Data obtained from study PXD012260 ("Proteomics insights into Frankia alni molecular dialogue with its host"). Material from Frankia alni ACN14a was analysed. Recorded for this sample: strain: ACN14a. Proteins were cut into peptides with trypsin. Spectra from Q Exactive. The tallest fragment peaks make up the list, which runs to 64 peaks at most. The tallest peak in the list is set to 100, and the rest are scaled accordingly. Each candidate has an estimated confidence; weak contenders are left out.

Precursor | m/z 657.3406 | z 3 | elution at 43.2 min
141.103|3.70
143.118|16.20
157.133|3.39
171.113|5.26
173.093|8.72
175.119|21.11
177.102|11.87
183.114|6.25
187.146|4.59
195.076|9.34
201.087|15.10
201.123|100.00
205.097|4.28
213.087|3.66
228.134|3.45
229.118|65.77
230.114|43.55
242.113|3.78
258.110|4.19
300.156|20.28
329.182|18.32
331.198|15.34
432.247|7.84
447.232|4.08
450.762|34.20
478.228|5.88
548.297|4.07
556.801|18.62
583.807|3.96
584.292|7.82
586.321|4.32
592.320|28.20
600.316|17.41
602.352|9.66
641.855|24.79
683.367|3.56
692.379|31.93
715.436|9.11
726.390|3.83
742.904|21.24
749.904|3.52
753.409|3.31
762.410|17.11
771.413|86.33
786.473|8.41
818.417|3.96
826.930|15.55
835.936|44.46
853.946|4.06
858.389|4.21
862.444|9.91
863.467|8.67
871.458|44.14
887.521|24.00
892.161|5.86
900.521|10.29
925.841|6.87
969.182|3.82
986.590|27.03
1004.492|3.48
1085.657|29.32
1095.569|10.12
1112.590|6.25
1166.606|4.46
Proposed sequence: DLAEGTTVAPDFTHALRR (very high, 99%)
PTMs: none; Elemental formula: C85H136N26O28; Error: -0.9 ppm; Matched intensity: 67%; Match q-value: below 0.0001; Observed mass: 1969.000 Da
Ions assigned: 143.118: VA-CO internal, 171.113: VA internal, 173.093: AE-CO internal, 175.119: y1, 201.087: AE internal, 201.123: a2, 213.087: PD internal, 229.118: b2, 258.110: AEG internal, 300.156: b3, 450.762: y7^2+, 556.801: y9^2+, 583.807: y10-NH3^2+, 592.320: y10^2+, 641.855: y11^2+, 683.367: y12-H2O^2+, 692.379: y12^2+, 742.904: y13^2+, 762.410: y14-H2O^2+, 771.413: y14^2+, 826.930: y15-H2O^2+, 835.936: y15^2+, 862.444: y16-H2O^2+, 871.458: y16^2+, 900.521: y7, 1095.569: y9-NH3, 1112.590: y9, 1166.606: y10-NH3
Probable co-eluting peptide: TQVVTALGLTPSK [z=2] - 230.114: b2, 329.182: b3, 331.198: y3, 432.247: y4, 602.352: y6, 715.436: y7, 786.473: y8, 887.521: y9, 986.590: y10, 1085.657: y11